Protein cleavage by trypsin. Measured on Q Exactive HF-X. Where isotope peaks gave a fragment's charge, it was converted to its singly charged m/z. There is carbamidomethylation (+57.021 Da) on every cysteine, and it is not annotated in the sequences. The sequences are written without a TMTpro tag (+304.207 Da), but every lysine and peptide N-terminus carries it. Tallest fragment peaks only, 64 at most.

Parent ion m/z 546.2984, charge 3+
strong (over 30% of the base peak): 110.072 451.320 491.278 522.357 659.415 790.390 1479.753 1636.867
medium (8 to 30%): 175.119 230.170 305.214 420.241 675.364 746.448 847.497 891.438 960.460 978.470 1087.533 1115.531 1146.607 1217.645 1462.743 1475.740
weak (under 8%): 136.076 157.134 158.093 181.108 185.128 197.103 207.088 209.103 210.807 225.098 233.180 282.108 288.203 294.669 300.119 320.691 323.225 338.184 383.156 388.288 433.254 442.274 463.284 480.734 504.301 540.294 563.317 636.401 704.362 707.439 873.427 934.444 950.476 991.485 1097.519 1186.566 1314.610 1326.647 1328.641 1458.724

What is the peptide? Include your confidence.
1. DAPSDTSHAK, probability 0.99

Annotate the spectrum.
{"imm. H": 110.072, "HA-CO internal": 181.108, "SH-CO internal": 197.103, "SH-H2O internal": 207.088, "HA internal": 209.103, "SH internal": 225.098, "PSD-H2O internal": 282.108, "PSD internal": 300.119, "intact tag": 305.214, "b1": 420.241, "y1": 451.320, "a2": 463.284, "b2": 491.278, "y2": 522.357, "precursor-H2O+++": 540.294, "y3": 659.415, "b4": 675.364, "y4": 746.448, "b5": 790.390, "y5": 847.497, "b6-H2O": 873.427, "b6": 891.438, "a7": 950.476, "b7-H2O": 960.460, "b7": 978.470, "a8": 1087.533, "b8-H2O": 1097.519, "b8": 1115.531, "y8": 1146.607, "b9": 1186.566, "y9": 1217.645}

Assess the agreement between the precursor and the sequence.
+1.2 ppm, based on a calculated m/z of 546.2977.